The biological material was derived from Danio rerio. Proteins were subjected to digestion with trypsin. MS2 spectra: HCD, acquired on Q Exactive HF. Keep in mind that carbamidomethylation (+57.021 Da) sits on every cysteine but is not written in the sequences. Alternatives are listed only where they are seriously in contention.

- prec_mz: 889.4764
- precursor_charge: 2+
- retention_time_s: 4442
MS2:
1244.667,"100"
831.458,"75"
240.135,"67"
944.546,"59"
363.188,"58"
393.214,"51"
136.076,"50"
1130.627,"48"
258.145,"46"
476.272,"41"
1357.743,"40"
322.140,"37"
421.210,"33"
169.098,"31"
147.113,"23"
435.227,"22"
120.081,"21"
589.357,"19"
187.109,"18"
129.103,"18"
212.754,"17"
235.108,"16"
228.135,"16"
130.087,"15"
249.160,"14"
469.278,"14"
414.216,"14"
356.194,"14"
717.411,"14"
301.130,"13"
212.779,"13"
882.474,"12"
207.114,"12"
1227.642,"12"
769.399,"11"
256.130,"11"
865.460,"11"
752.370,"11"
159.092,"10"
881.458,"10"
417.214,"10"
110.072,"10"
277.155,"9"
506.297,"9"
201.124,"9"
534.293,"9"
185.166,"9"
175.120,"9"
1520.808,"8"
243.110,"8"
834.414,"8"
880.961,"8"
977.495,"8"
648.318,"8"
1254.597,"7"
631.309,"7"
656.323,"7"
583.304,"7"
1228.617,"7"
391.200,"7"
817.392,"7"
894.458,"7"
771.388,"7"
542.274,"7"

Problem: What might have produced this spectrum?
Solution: VSAYINWINQIISEK, 99%

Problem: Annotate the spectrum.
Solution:
- y1-H2O, 129.103
- y1-NH3, 130.087
- imm(Y), 136.076
- y1, 147.113
- imm(W), 159.092
- b2-H2O, 169.098
- b2, 187.109
- internal IS, 201.124
- internal AY-CO, 207.114
- internal IN, 228.135
- internal AY, 235.108
- b3-H2O, 240.135
- internal NQ, 243.110
- internal YI-CO, 249.160
- b3, 258.145
- internal YI, 277.155
- internal NW, 301.130
- internal SAY, 322.140
- internal INQ, 356.194
- y3, 363.188
- internal YIN, 391.200
- a4, 393.214
- internal INW, 414.216
- b4, 421.210
- internal SAYI, 435.227
- internal INQI, 469.278
- y4, 476.272
- a5, 506.297
- b5, 534.293
- internal WINQ, 542.274
- y5, 589.357
- b6-NH3, 631.309
- y6, 717.411
- b7-NH3, 817.392
- y7, 831.458
- b7, 834.414
- precursor-NH3^2+, 880.961
- precursor-NH3^2+ M+1, 881.458
- y8, 944.546
- y9, 1130.627
- y10-NH3, 1227.642
- y10, 1244.667
- y11, 1357.743
- y12, 1520.808

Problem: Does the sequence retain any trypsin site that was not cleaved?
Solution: Missed sites: 0.

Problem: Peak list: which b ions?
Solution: b2, b3, b4, b5 and b7.